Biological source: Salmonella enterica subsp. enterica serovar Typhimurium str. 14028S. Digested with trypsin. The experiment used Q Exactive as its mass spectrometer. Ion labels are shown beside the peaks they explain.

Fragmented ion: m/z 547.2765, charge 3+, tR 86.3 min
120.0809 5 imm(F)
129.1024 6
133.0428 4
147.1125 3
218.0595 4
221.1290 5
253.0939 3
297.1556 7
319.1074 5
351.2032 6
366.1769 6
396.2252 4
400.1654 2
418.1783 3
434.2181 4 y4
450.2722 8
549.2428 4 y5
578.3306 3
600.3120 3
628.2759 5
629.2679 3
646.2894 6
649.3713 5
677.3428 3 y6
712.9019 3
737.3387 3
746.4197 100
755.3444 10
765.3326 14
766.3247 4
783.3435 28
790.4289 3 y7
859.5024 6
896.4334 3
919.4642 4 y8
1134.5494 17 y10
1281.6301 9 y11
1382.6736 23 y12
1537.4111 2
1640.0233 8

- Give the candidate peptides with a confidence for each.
  SGITFSQELKDAGMR
Conf.: 0.99
Could also be: none
Likely co-fragmented peptide: C[+57.0215]GTVIDHIPAQVGFK (3+, m/z 547.95): 147.1125 [y1], 218.0595 [b2], 319.1074 [b3], 351.2032 [y3], 418.1783 [b4], 450.2722 [y4], 578.3306 [y5], 646.2894 [b6], 649.3713 [y6], 746.4197 [y7], 783.3435 [b7], 859.5024 [y8], 896.4334 [b8]